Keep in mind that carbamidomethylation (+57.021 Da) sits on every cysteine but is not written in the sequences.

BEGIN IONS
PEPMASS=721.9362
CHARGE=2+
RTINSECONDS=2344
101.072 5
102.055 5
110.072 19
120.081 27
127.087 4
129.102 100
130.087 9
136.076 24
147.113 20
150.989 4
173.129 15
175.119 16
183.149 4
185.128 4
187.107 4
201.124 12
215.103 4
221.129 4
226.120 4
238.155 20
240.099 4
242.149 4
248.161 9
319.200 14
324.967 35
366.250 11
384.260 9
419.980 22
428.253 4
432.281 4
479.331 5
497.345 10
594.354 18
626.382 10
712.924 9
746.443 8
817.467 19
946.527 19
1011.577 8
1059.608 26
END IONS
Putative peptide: [Formyl]-VKKLEAAATALATK 65% / VK[Formyl]KLEAAATALATK 20%
Too few site-determining ions to place the modification firmly.
Protein match: Large ribosomal subunit protein uL4 (Rpl4, Q9D8E6) | Residues: 351-364 | Taxon: Mus musculus | Precursor neutral mass: 1441.858 Da
Matched peaks, assuming the first: y1 +K (147.113), y2 +T (248.161), y3 +A (319.200), y4 +L (432.281), y8 (746.443), y9 +A (817.467), y10 +E (946.527), y11 +L (1059.608), y12(2+) +K (594.354), b3 +[Formyl]-VKK (384.260), b4 +L (497.345), b5 +E (626.382), b10 (1011.577), y1-H2O (129.102), y1-NH3 (130.087), b2-H2O (238.155), b3-H2O (366.250), b4-H2O (479.331), precursor-H2O(2+) (712.924), int(AL) (185.128), Imm-E (102.055)

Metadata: Sample organism: Mus musculus. Sample conditions: strain: RAW264.7; material: macrophage cell line whole-cell lysate; time: 20 minutes; extract: anti-Gpr54 immunoprecipitation, on-bead tryptic digest. Proteolysis was carried out with trypsin. Fragmentation was carried out by HCD, with Q Exactive as the instrument.